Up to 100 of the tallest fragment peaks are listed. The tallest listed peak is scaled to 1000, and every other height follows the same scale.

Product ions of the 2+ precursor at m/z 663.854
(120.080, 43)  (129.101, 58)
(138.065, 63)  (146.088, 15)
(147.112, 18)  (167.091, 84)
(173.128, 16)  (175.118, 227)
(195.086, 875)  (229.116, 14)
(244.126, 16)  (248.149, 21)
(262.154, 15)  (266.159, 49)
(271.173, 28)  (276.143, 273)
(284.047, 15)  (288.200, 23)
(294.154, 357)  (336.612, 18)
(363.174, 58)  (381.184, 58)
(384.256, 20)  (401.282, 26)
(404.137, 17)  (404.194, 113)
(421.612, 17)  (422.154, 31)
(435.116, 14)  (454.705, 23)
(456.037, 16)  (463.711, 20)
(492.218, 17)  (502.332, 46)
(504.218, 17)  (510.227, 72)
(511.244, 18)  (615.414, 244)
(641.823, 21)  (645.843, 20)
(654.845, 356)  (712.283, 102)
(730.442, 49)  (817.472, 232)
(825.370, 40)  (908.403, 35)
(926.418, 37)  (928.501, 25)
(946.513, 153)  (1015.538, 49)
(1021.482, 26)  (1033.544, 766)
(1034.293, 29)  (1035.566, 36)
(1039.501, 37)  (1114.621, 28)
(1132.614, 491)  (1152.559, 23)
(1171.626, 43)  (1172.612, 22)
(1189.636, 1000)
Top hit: HGVSESDITIIR - 99%
Chemical formula: C56H95N17O20; Monoisotopic mass: 1325.6939 Da; Neutral mass: 1325.693 Da; Order not shown by the fragments: none
Fragment ions: {"167.091": "a2", "175.118": "y1", "195.086": "b2", "229.116": "int(DI)", "244.126": "int(GVS)", "266.159": "a3", "271.173": "y2-17", "276.143": "b3-18", "288.200": "y2", "294.154": "b3", "363.174": "b4-18", "381.184": "b4", "384.256": "y3-17", "401.282": "y3", "454.705": "b9-18^2", "463.711": "b9^2", "492.218": "b5-18", "502.332": "y4", "510.227": "b5", "511.244": "b10-18^2", "615.414": "y5", "654.845": "p-18^2", "712.283": "b7", "730.442": "y6", "817.472": "y7", "825.370": "b8", "908.403": "b9-18", "926.418": "b9", "928.501": "y8-18", "946.513": "y8", "1015.538": "y9-18", "1021.482": "b10-18", "1033.544": "y9", "1039.501": "b10", "1132.614": "y10", "1171.626": "y11-18", "1172.612": "y11-17", "1189.636": "y11"}

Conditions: Digestion was done with trypsin. Fragment spectra were generated by HCD and measured on Orbitrap Exploris 480.